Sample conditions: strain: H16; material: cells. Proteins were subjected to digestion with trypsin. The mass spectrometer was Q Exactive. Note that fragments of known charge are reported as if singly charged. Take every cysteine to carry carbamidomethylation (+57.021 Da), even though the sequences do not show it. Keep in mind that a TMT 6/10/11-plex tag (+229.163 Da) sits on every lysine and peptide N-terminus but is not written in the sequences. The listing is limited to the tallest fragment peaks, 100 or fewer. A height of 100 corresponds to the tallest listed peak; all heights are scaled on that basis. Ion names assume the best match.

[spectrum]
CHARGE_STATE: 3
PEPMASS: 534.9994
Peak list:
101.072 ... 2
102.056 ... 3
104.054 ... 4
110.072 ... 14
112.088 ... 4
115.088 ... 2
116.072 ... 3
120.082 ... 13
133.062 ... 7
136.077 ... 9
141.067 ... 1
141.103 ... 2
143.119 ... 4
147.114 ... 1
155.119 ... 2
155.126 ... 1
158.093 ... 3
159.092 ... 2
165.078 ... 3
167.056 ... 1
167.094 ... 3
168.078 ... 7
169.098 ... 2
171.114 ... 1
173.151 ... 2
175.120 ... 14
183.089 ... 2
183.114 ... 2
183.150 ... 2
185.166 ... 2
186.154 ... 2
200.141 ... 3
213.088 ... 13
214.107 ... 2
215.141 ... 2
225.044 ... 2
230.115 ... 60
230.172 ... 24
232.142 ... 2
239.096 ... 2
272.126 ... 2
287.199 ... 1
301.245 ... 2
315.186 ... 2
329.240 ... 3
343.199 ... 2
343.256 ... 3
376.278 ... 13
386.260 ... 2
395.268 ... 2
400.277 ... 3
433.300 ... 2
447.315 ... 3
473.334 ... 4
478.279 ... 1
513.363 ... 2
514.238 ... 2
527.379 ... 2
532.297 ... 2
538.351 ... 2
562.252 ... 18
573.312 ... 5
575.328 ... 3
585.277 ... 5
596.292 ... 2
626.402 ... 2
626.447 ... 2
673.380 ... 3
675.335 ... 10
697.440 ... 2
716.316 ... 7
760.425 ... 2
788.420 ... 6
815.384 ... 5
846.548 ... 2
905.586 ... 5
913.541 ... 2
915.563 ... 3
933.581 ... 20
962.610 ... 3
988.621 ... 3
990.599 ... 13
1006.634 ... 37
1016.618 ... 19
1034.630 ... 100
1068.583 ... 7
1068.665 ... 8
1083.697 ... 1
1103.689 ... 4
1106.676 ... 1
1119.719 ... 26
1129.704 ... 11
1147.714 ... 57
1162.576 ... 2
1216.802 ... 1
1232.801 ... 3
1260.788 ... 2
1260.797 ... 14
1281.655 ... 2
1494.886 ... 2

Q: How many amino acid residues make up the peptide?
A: Residues: 11.

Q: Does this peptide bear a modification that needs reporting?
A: No, none.

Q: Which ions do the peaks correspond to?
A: y1 133.062 | y2-NH3 213.088 | internal TI 215.141 | y2 230.115 | tag ion 230.172 | y3 343.199 | b3-H2O++ 386.260 | b3++ 395.268 | b4 846.548 | a5 905.586 | b5-H2O 915.563 | b5 933.581 | a6 1006.634 | b6-H2O 1016.618 | b6 1034.630 | a7 1119.719 | b7-H2O 1129.704 | b7 1147.714 | a8 1232.801 | b8 1260.797

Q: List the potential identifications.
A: KTTGSTILLPN - very strong